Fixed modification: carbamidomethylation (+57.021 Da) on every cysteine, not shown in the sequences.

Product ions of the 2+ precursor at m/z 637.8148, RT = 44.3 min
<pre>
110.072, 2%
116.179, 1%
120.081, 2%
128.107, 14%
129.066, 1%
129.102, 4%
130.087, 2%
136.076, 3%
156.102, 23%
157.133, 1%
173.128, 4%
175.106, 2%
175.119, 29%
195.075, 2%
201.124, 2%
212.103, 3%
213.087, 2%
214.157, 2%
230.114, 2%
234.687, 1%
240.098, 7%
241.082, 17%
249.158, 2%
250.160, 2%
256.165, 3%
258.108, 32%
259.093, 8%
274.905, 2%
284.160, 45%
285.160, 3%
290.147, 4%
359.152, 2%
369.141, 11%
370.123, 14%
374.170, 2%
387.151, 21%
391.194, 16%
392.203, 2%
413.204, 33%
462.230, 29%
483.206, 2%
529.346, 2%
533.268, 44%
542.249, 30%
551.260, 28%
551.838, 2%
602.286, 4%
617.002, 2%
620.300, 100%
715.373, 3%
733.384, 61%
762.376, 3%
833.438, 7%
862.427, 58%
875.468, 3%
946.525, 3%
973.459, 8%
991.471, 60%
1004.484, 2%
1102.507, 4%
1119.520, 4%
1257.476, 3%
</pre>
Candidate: (+42.01)-LQEELSAATDR
Posterior probability: 0.99
Modified residues: acetylation on the N-terminus | Monoisotopic mass: 1273.6150 Da | Mass error: +0.0 ppm | Explained intensity: 90% | Organism: Homo sapiens | Precursor neutral mass: 1273.615 Da | Order not fixed by the main ion series: none
Assigned peaks: y6 620.300, y7 733.384, y9 991.471, y8 862.427, b2 284.160, y5 533.268, b3 413.204, internal QE 258.108, b4 542.249, y4 462.230, y1 175.119, y10-H2O++ 551.260, b1 156.102, internal QEE 387.151, internal EE-H2O 241.082, y3 391.194, a1 128.107, internal QEE-H2O 369.141, y9-H2O 973.459, internal EE 259.093, internal QE-H2O 240.098, internal LS-CO 173.128, y10 1119.520, y10-NH3 1102.507, y2 290.147, y6-H2O 602.286, a2 256.165, internal SAA-H2O 212.103, y7-H2O 715.373, internal LS 201.124, y3-NH3 374.170, internal SAA 230.114

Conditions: This sample is of Homo sapiens origin. The digesting enzyme was trypsin. Precursor fragmentation: HCD.